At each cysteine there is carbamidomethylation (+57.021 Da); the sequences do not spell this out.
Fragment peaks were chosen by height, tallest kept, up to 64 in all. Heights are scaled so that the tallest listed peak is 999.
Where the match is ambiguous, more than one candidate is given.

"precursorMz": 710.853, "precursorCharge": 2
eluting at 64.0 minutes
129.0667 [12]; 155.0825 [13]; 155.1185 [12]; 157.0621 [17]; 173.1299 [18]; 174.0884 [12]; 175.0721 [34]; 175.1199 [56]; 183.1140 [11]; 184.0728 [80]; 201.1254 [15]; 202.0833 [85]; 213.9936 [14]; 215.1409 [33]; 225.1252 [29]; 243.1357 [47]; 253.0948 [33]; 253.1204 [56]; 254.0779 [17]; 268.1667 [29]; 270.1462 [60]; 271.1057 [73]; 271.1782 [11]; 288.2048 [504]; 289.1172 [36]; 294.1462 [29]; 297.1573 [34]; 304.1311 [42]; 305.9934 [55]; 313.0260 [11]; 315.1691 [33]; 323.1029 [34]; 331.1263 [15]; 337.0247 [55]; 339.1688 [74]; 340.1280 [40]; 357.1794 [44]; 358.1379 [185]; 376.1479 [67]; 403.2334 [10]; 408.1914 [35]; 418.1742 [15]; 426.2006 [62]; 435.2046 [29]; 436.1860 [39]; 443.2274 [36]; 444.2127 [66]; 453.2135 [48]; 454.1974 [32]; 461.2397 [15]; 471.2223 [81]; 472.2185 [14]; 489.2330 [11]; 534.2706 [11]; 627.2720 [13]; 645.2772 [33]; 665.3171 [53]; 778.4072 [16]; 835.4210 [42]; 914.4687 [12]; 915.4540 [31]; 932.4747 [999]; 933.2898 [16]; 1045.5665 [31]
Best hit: SSNSLPGLMMDLR (99%)
Backbone bonds with an ion: 11 of 12 | Taxon: Homo sapiens | Measured neutral mass: 1419.691 Da | Stretches of unproven order: none
Interpreted peaks: y1 = 175.1199, y2 = 288.2048, y3 = 403.2334, y4 = 534.2706, y5 = 665.3171, y6 = 778.4072, y7 = 835.4210, y8 = 932.4747, y9 = 1045.5665, b2 = 175.0721, b3 = 289.1172, b4 = 376.1479, b5 = 489.2330, y2-NH3 = 271.1782, y8-H2O = 914.4687, y8-NH3 = 915.4540, b2-H2O = 157.0621, b3-H2O = 271.1057, b4-H2O = 358.1379, b5-H2O = 471.2223, a5 = 461.2397, PG internal = 155.0825, SL-CO internal = 173.1299, SN-CO internal = 174.0884, SL-H2O internal = 183.1140, SN-H2O internal = 184.0728, SL internal = 201.1254, SN internal = 202.0833, LPG internal = 268.1667, NSL-H2O internal = 297.1573, NSL internal = 315.1691, PGLMMD internal = 645.2772

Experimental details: The sample material stems from Homo sapiens. The data were collected using HCD fragmentation.